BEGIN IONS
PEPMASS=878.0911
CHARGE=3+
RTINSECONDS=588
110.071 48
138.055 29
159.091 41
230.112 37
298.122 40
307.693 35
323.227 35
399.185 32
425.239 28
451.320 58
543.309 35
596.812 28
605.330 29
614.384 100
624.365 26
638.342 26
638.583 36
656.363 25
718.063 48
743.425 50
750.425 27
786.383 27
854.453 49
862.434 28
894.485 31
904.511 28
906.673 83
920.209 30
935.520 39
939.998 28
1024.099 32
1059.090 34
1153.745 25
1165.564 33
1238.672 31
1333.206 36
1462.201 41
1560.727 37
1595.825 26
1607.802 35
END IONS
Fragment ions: 451.320 y1, 614.384 y2, 307.693 y2²⁺, 743.425 y3, 854.453 y4-NH3, 159.091 imm. W
Shortlist:
1) TATSLDLEWDNSEAEVQEYK[+304.2071] (confidence 60%)

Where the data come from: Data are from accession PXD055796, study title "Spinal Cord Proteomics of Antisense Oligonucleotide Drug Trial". Biological source: Homo sapiens. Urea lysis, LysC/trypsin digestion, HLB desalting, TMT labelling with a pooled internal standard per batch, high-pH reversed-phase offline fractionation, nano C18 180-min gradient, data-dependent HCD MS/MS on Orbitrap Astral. Experimental condition: run type: fraction series; material: spinal cord tissue; extract: high-pH reversed-phase peptide fraction; fraction: 28. The enzyme used for digestion was trypsin. How were the spectra acquired? On Orbitrap Astral, using HCD.